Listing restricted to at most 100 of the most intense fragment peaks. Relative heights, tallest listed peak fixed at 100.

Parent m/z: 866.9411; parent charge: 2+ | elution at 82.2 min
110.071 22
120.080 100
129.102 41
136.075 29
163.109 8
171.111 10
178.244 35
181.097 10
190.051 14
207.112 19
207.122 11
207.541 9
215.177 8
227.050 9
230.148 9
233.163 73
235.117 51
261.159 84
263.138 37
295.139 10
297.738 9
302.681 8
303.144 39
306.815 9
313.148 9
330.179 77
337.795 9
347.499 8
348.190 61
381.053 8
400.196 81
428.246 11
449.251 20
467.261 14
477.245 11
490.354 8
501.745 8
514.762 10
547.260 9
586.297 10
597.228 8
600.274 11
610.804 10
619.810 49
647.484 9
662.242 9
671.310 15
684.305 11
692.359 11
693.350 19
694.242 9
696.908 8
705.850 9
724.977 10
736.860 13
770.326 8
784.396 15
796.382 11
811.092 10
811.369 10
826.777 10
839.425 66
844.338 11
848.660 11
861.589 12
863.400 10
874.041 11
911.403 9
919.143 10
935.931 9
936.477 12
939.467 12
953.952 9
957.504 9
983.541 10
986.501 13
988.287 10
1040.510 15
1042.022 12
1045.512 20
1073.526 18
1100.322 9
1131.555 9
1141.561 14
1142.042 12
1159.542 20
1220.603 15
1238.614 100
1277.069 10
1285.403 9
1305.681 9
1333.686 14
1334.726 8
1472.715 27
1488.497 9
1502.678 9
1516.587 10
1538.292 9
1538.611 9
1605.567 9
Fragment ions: 110.071 is imm. H, 120.080 is imm. F, 136.075 is imm. Y, 207.122 is int(PH-CO), 230.148 is int(TK), 233.163 is a2, 235.117 is int(PH), 261.159 is b2, 303.144 is y2, 330.179 is b3-H2O, 348.190 is b3, 400.196 is y3, 428.246 is int(PTTK), 477.245 is b4-H2O, 547.260 is y4, 610.804 is y10-H2O²⁺, 619.810 is y10²⁺, 692.359 is int(PTTKTY), 736.860 is y12²⁺, 784.396 is b13²⁺, 811.369 is y6, 939.467 is y7, 1040.510 is y8, 1141.561 is y9, 1220.603 is y10-H2O, 1238.614 is y10, 1305.681 is a11, 1333.686 is b11, 1472.715 is y12
Candidate: FLSFPTTKTYFPHF
Estimated confidence: confident
PTMs: none
Elemental formula: C88H117N17O20
Precursor mass error: +0.9 ppm
Neutral mass: 1731.868 Da
Residues the ladder does not order: F1-L2, T9-Y10

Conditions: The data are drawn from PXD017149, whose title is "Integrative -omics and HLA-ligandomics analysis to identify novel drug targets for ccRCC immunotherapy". Species of origin: Homo sapiens. The sample: material: tumor tissue; clinical group: clear cell renal cell carcinoma; extract: HLA class II peptides (Tü39 and L243 immunoprecipitation). Sample preparation did not include digestion with a protease. Spectra from LTQ Orbitrap, fragmentation method HCD.